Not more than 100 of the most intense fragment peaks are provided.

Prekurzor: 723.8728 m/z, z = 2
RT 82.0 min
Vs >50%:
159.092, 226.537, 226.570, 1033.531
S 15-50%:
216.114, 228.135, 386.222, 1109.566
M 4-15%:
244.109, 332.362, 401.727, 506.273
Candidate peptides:
- VAGWPDDRIVFAT (0.80)
- anything else (0.20)
Neutral mass: 1445.731 Da
Peak labels:
  1033.531 y9
  159.092 imm(W)
  216.114 internal GW-CO
  228.135 b3
  1109.566 b10
  244.109 internal GW

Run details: The biological material was derived from Fervidobacterium pennivorans DSM 9078. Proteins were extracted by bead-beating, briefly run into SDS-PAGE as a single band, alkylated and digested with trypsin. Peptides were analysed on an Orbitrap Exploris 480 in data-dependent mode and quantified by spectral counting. Proteins were proteolysed with trypsin. These spectra were measured on Orbitrap Exploris 480.